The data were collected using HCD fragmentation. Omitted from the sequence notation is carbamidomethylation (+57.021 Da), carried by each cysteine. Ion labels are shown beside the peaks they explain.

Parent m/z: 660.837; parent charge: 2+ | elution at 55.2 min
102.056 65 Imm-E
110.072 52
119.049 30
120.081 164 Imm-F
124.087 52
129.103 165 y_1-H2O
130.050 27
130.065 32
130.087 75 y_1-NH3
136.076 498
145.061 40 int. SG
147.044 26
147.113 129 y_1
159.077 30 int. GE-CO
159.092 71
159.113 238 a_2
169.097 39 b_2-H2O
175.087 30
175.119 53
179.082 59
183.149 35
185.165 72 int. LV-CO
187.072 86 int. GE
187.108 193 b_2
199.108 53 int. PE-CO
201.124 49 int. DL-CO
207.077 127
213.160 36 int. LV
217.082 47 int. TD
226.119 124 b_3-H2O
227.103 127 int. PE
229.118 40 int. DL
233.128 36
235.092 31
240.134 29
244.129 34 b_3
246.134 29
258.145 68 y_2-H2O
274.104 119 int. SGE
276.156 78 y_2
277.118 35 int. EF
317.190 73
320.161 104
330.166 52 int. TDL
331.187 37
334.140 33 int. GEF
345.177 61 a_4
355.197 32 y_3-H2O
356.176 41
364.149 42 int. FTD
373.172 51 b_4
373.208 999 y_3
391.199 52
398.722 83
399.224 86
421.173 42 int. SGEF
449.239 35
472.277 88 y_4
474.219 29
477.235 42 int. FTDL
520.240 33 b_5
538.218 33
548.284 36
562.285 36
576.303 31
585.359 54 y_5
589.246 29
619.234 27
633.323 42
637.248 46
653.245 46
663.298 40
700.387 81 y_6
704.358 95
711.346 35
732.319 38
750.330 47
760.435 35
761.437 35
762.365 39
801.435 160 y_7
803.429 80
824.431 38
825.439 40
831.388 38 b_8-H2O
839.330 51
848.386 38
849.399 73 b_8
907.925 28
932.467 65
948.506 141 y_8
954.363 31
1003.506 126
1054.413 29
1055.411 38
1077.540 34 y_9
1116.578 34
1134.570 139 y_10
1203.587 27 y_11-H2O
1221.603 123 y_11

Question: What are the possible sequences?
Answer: VSGEFTDLVPEK, very high

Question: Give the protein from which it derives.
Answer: Activator of 90 kDa heat shock protein ATPase homolog 1 (AHSA1, O95433), residues 257 to 268.